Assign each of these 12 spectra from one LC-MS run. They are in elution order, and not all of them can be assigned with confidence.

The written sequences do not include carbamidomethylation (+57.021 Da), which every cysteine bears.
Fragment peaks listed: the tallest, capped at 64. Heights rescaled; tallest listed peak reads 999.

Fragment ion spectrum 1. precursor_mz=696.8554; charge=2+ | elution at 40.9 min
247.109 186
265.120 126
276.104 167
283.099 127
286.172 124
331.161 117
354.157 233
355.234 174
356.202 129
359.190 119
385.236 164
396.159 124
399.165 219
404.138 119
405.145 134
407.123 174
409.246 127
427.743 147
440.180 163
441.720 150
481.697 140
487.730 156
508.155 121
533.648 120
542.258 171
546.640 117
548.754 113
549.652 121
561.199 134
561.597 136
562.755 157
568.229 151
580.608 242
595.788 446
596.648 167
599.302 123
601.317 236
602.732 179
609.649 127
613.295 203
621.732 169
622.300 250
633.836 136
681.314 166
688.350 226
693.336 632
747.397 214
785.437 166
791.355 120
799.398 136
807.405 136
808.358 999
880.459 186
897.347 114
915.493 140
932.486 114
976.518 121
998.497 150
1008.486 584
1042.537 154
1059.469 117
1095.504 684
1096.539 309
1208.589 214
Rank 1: LALSSLDTSEQTK 90%
Source protein: Kinetochore associated 1 (KNTC1, E1BBQ0)
Measured neutral mass: 1391.696 Da
Interpreted peaks:
- 693.34: y6+
- 808.36: y7+
- 1008.49: y9+
- 1095.50: y10+
- 1208.59: y11+
- 385.24: b4+
- 359.19: y3-NH3+
- 595.79: y11-H2O++
- 688.35: p-NH3++

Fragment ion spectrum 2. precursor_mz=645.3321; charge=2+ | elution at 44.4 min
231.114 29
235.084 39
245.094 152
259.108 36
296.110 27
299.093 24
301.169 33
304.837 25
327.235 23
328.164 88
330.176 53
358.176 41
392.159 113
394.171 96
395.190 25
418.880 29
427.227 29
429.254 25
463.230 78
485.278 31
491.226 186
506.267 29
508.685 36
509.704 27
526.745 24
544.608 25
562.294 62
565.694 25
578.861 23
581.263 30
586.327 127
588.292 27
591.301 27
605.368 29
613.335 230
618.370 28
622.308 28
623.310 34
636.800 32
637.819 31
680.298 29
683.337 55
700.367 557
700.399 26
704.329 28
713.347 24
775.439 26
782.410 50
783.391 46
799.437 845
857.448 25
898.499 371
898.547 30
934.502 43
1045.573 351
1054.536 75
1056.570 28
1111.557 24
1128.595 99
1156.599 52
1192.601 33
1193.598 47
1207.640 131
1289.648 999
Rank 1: PM[Oxidation]FVVNTNVPR 99%
Source protein: Macrophage migration inhibitory factor (MIF, P80177)
Measured neutral mass: 1288.650 Da
Interpreted peaks:
- 485.28: y4+
- 586.33: y5+
- 700.37: y6+
- 799.44: y7+
- 898.50: y8+
- 1045.57: y9+
- 1192.60: y10+
- 245.09: b2+
- 392.16: b3+
- 491.23: b4+
- 704.33: b6+
- 683.34: y6-NH3+
- 782.41: y7-NH3+
- 588.29: y10-NH3++
- 328.16: b3-CH4SO+
- 427.23: b4-CH4SO+
- 463.23: a4+
- 613.34: p-CH4SO++
- 1289.65: p+
- 1193.60: y10+ 13C

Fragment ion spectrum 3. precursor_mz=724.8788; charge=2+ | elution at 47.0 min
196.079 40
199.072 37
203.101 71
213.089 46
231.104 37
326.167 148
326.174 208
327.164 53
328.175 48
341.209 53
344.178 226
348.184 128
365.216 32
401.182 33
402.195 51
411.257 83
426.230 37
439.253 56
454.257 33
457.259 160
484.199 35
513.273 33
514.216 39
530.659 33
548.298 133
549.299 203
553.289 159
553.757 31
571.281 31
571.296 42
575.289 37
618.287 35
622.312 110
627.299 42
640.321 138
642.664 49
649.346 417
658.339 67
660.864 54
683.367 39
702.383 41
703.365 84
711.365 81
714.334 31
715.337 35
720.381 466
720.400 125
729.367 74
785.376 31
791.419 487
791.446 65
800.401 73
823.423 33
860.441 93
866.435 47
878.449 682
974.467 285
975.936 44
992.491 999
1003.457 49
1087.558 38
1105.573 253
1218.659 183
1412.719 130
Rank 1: ETLLNSAATSLNSK 99%
Source protein: T-complex protein 1 subunit delta (CCT4, Q2T9X2)
Measured neutral mass: 1447.743 Da
Interpreted peaks:
- 348.18: y3+
- 548.30: y5+
- 649.35: y6+
- 720.38: y7+
- 791.42: y8+
- 878.45: y9+
- 992.49: y10+
- 1105.57: y11+
- 553.29: y11++
- 1218.66: y12+
- 344.18: b3+
- 457.26: b4+
- 658.34: b6+
- 729.37: b7+
- 800.40: b8+
- 860.44: y9-H2O+
- 1087.56: y11-H2O+
- 326.17: b3-H2O+
- 439.25: b4-H2O+
- 640.32: b6-H2O+
- 711.37: b7-H2O+
- 203.10: a2+
- 402.20: int SLNS

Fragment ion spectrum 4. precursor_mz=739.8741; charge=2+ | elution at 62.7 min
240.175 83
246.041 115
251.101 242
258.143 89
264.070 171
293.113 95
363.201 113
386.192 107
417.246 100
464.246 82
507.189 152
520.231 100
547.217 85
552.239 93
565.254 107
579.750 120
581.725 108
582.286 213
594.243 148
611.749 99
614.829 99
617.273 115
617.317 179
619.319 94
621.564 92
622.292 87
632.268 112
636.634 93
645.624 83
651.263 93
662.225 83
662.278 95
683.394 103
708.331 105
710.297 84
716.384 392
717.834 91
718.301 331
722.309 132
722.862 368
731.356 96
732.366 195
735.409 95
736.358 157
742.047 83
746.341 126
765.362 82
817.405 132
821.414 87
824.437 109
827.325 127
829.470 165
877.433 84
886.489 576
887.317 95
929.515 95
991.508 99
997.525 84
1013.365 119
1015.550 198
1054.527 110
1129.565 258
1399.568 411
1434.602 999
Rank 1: YSVNEGLVAEIER 99%
Source protein: Protein NEDD1 (NEDD1, Q3B7M6)
Measured neutral mass: 1477.734 Da
Interpreted peaks:
- 417.25: y3+
- 617.32: y5+
- 716.38: y6+
- 829.47: y7+
- 886.49: y8+
- 1015.55: y9+
- 1129.57: y10+
- 614.83: y11++
- 251.10: b2+
- 997.53: y9-H2O+
- 632.27: b6-H2O+
- 746.34: b7-NH3+
- 731.36: p-NH3++

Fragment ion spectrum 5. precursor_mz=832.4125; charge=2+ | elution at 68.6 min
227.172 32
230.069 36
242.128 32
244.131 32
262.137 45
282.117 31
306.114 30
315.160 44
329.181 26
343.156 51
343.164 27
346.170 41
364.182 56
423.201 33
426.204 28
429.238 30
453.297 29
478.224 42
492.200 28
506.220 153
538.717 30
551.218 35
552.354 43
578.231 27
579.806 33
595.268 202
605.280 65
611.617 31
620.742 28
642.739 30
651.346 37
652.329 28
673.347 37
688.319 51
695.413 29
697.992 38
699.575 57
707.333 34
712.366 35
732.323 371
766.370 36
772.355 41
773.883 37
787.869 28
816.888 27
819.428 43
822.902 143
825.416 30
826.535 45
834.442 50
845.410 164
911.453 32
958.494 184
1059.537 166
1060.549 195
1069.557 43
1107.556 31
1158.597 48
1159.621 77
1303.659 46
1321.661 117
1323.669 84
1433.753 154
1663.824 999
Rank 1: NDIYVTLIHGEFDK 99%
Source protein: Dedicator of cytokinesis 5 (DOCK5, A0A3Q1MC59)
Measured neutral mass: 1662.810 Da
Interpreted peaks:
- 262.14: y2+
- 595.27: y5+
- 732.32: y6+
- 845.41: y7+
- 423.20: y7++
- 958.49: y8+
- 1059.54: y9+
- 1158.60: y10+
- 579.81: y10++
- 1321.66: y11+
- 343.16: b3+
- 506.22: b4+
- 605.28: b5+
- 819.43: b7+
- 1069.56: b9+
- 244.13: y2-H2O+
- 1303.66: y11-H2O+
- 652.33: y11-H2O++
- 688.32: b6-H2O+
- 315.16: a3+
- 478.22: a4+
- 1663.82: p+
- 346.17: int YVT-H2O
- 364.18: int YVT
- 1060.55: y9+ 13C

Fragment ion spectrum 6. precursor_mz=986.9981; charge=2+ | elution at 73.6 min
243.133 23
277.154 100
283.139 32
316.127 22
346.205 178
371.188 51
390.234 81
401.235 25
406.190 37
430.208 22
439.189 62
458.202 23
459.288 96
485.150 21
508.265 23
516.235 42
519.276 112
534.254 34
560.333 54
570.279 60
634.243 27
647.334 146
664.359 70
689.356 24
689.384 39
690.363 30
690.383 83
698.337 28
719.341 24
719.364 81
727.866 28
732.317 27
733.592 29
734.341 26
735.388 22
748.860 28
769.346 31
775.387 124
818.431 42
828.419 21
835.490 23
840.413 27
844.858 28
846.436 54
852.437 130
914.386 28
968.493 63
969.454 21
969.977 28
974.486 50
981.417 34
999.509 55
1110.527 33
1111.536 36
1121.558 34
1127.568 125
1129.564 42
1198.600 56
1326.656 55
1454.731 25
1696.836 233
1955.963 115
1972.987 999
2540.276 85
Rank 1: LYLEQQAQFYETIAQK 99%
Source protein: Sorting nexin (SNX9, F1N6W6)
Measured neutral mass: 1971.982 Da
Interpreted peaks:
- 346.21: y3+
- 459.29: y4+
- 560.33: y5+
- 689.38: y6+
- 852.44: y7+
- 999.51: y8+
- 1127.57: y9+
- 1198.60: y10+
- 1326.66: y11+
- 1454.73: y12+
- 727.87: y12++
- 1696.84: y14+
- 277.15: b2+
- 390.23: b3+
- 519.28: b4+
- 647.33: b5+
- 775.39: b6+
- 846.44: b7+
- 974.49: b8+
- 1121.56: b9+
- 1110.53: y9-NH3+
- 719.34: y12-NH3++
- 840.41: y14-NH3++
- 828.42: b7-H2O+
- 818.43: a7+
- 1972.99: p+
- 243.13: int LE
- 371.19: int LEQ
- 534.25: int YLEQ
- 1111.54: y9-NH3+ 13C

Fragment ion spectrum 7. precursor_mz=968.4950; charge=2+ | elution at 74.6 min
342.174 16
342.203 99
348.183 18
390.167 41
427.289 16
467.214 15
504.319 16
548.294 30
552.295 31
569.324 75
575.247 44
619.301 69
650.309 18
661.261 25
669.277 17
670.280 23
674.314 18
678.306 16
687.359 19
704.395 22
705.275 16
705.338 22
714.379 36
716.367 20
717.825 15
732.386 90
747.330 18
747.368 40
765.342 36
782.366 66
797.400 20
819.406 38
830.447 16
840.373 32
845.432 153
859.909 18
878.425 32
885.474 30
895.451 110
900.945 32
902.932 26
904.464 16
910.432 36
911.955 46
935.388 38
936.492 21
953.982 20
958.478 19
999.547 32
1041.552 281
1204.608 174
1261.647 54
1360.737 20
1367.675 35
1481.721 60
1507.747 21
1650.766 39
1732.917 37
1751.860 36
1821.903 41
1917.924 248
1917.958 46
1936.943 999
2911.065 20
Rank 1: IIDINYYPVPEASLSNK 99%
Source protein: Ribonucleoside-diphosphate reductase (RRM1, F1MSF1)
Measured neutral mass: 1934.975 Da
Interpreted peaks:
- 348.18: y3+
- 548.29: y5+
- 845.43: y8+
- 1041.55: y10+
- 1204.61: y11+
- 1367.68: y12+
- 1481.72: y13+
- 911.96: y16++
- 342.20: b3+
- 569.32: b5+
- 732.39: b6+
- 895.45: b7+
- 552.30: b5-NH3+
- 714.38: b6-H2O+
- 878.43: b7-NH3+
- 704.40: a6+

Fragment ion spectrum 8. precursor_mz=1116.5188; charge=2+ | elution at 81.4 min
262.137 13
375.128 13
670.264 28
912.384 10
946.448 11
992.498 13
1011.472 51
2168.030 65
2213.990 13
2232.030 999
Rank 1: NPEEAELEDTLNHVM[Oxidation]TVFK 60%
Measured neutral mass: 2231.023 Da
Interpreted peaks:
- 946.45: y16++
- 670.26: b6+
- 912.38: b8+

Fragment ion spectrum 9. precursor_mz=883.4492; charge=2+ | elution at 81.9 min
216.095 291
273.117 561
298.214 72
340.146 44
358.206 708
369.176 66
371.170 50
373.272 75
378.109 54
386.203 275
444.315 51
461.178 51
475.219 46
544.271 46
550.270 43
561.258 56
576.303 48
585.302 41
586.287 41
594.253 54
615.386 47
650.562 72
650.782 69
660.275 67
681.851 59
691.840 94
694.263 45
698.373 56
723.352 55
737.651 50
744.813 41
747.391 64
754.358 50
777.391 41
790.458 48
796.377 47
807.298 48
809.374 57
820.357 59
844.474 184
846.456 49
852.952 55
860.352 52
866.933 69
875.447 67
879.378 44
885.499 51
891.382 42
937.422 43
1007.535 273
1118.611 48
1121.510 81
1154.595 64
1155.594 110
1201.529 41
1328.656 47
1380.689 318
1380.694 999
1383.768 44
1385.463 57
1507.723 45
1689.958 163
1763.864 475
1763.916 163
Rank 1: SQGIPEFYGDDIALLK 90%
Source protein: Complement C2 (C2, Q3SYW2)
Measured neutral mass: 1764.884 Da
Interpreted peaks:
- 373.27: y3+
- 444.32: y4+
- 844.47: y8+
- 1007.54: y9+
- 1154.60: y10+
- 1380.69: y12+
- 747.39: y13++
- 216.10: b2+
- 273.12: b3+
- 386.20: b4+
- 681.85: y12-H2O++
- 369.18: b4-NH3+
- 358.21: a4+
- 594.25: int PEFYG

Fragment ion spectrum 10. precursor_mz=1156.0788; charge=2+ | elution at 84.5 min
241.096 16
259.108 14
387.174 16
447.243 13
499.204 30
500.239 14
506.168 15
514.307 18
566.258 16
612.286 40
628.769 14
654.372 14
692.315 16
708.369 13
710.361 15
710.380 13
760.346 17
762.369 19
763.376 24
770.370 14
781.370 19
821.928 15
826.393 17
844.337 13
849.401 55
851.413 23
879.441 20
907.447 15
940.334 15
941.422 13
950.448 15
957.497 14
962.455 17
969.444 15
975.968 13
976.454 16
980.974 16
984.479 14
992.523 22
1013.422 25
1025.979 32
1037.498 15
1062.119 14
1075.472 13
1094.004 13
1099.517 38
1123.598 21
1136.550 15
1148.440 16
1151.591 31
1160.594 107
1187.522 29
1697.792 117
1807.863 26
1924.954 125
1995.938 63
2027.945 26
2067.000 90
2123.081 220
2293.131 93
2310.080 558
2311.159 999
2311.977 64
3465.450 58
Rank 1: STPVPEVAQELPLTSPVEDFR 90%
Source protein: Occludin (OCLN, A2VE81)
Measured neutral mass: 2310.143 Da
Interpreted peaks:
- 566.26: y4+
- 762.37: y6+
- 849.40: y7+
- 950.45: y8+
- 1160.59: y10+
- 2123.08: y19+
- 710.38: b7+
- 1151.59: b11+
- 1123.60: a11+
- 2311.16: p+

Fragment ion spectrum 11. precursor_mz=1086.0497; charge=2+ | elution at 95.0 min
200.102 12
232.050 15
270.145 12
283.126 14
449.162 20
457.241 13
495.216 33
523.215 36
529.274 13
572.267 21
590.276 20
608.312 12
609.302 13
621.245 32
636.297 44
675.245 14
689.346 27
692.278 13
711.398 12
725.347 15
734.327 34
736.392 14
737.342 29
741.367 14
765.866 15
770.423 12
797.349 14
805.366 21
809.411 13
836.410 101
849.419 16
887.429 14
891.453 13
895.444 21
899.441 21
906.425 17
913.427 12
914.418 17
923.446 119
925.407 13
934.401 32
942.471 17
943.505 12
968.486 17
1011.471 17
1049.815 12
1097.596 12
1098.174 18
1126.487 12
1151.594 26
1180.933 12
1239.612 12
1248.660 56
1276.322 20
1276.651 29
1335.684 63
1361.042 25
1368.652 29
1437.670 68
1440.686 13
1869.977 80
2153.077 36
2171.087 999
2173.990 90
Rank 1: FPDYLTVSPPIGDLQAFYK 90%
Source protein: Arginine--tRNA ligase, cytoplasmic (RARS1, A7YW98)
Measured neutral mass: 2170.085 Da
Interpreted peaks:
- 457.24: y3+
- 1151.59: y10+
- 1248.66: y11+
- 1335.68: y12+
- 523.22: b4+
- 636.30: b5+
- 737.34: b6+
- 836.41: b7+
- 923.45: b8+
- 895.44: a8+
- 2171.09: p+

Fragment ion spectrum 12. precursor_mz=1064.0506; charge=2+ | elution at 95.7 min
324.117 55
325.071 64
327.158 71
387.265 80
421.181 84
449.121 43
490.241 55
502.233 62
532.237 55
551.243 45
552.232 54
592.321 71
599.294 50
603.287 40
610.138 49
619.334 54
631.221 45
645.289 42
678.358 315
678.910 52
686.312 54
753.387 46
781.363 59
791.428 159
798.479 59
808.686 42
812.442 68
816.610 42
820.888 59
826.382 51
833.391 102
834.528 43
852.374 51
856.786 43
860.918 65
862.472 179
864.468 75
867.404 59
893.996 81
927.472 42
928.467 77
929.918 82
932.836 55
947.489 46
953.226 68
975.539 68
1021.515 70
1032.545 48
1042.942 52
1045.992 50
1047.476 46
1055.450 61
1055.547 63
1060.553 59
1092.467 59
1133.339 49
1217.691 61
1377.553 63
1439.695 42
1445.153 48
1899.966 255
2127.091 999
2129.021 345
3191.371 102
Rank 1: NLNPEDIDQLIAISGM[Oxidation]VIR 60%
Measured neutral mass: 2126.087 Da
Interpreted peaks:
- 387.27: y3+
- 678.36: y6+
- 862.47: y8+
- 1899.97: y17+
- 798.48: y8-CH4SO+
- 551.24: b5-NH3+
- 1055.55: p-NH3++

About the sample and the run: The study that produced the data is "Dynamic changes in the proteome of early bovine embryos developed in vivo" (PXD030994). The analysed material came from Bos taurus. Conditions of this sample: strain: Holstein (donor dams); material: pooled embryos; setting: developed in vivo; time: 8-12 cell stage. Proteins were proteolysed with trypsin. Instrument = timsTOF Pro.